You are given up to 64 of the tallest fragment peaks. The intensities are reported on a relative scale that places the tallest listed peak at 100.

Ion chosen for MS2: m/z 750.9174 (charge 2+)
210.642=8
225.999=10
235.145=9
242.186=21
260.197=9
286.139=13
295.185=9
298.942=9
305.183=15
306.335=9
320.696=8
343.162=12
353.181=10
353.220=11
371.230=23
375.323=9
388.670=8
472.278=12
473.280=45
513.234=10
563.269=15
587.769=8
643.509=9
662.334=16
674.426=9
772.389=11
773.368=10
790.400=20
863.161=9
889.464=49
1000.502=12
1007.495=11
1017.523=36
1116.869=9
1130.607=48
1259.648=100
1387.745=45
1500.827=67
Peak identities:
242.186 b2
305.183 y3
353.220 b3-H2O
371.230 b3
563.269 y5
662.334 y6
772.389 y7-H2O
773.368 y7-NH3
790.400 y7
889.464 y8
1000.502 y9-NH3
1017.523 y9
1130.607 y10
1259.648 y11
1387.745 y12
1500.827 precursor
Peptide candidates:
* IKELQVQVEESAK (0.99)
Modified residues: none; Formula: C65H113N17O23; Calculated monoisotopic mass: 1499.8195 Da; Error: +0.5 ppm; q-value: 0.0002; Protein match: Myosin-2 (MYO2, P19524); Protein positions: 968-980; Taxon: Saccharomyces cerevisiae; Observed mass: 1499.820 Da; Stretches of unproven order: S11-K13

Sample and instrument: The sample comes from Saccharomyces cerevisiae. Sample conditions: material: affinity pull-down eluate. Digestion of the proteins employed trypsin. Measurements were performed with Orbitrap Fusion Lumos as the instrument. Processing: isotope clusters collapsed and converted to charge 1; other peaks left as measured.